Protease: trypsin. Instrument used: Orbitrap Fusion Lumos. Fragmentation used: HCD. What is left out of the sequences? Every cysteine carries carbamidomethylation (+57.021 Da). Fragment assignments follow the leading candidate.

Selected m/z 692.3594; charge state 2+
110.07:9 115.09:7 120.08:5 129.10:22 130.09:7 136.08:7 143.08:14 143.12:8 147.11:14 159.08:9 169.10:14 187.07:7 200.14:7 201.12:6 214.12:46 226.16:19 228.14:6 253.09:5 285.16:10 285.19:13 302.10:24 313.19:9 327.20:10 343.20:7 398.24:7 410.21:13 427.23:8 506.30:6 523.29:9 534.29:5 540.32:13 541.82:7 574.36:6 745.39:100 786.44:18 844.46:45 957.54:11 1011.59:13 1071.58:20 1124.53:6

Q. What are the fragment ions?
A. {"y1 +K": 147.11, "y5": 574.36, "y7 +PD": 786.44, "y9 +PK": 1011.59, "y9++": 506.30, "y10++ +A": 541.82, "b2 +DA": 187.07, "b3 +D": 302.10, "b11": 1124.53, "y1-H2O": 129.10, "y1-NH3": 130.09, "a2": 159.08}

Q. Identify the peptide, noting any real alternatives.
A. DADAPKPDLSNIK
Confidence in the match: confident
Likely co-fragmented peptide: AAAVNIVPNSTGAAK [z=2] - b2 143.08, b3 214.12, b4 313.19, b5 427.23, y6 534.29, b6 540.32, y8 745.39, y9 844.46, y10 957.54, y11 1071.58